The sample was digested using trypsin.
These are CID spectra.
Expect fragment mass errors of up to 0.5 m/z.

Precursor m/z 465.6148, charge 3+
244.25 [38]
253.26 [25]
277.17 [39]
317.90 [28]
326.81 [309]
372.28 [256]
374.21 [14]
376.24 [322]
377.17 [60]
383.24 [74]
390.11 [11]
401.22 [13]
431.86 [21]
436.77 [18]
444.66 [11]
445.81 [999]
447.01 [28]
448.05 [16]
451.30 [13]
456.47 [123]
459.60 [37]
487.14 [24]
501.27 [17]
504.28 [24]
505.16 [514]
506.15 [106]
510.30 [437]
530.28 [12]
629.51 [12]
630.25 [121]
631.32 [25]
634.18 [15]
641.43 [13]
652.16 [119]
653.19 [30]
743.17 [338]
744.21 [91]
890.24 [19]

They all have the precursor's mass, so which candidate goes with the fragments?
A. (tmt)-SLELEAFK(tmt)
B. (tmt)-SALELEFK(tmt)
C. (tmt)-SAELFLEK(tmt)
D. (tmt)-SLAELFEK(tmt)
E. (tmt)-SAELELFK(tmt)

D: (tmt)-SLAELFEK(tmt). For the b and y ions, the match counts are 1 for A, 9 for B, 7 for C, 11 for D and 4 for E.

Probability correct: 99%
Peaks accounted for: [(376.24, "y1"), (505.16, "y2"), (253.26, "y2^2"), (652.16, "y3"), (326.81, "y3^2"), (383.24, "y4^2"), (630.25, "b4"), (743.17, "b5"), (372.28, "b5^2"), (445.81, "b6^2"), (510.30, "b7^2"), (487.14, "y2-18"), (459.60, "precursor-18^3"), (377.17, "y1 iso1"), (506.15, "y2 iso1"), (631.32, "b4 iso1"), (653.19, "y3 iso1"), (744.21, "b5 iso1")]